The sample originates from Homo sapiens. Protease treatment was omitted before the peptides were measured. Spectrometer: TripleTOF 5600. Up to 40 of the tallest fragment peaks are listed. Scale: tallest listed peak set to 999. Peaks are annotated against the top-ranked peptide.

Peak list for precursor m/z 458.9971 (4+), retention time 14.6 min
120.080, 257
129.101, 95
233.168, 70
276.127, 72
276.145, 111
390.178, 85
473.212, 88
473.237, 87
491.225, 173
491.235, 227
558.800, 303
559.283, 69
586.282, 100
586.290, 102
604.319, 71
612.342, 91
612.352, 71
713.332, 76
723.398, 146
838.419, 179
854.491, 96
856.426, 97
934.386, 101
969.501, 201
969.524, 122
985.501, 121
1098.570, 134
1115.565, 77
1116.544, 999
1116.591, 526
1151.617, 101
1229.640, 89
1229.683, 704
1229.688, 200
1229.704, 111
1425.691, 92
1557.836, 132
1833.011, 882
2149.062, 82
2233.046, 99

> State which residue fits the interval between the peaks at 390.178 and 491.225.
Taking the difference yields 101.047, in agreement with threonine (T), residue mass 101.048.

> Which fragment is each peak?
| m/z | ion |
|---|---|
| 612.342 | y6 |
| 854.491 | y8 |
| 969.501 | y9 |
| 1116.591 | y10 |
| 558.800 | y10^2+ |
| 1229.683 | y11 |
| 1557.836 | y14 |
| 390.178 | b3 |
| 491.225 | b4 |
| 604.319 | b5 |
| 1098.570 | y10-18 |
| 473.212 | b4-18 |
| 586.290 | b5-18 |
| 120.080 | immonium F |

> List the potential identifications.
FQNTIIFDNKAHSGKI, near certain, 99%

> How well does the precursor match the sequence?
Error in ppm: +0.7 (calculated m/z 458.9968).

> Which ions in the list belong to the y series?
y6, y8, y9, y10, y11 and y14.

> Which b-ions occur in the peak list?
b3, b4 and b5.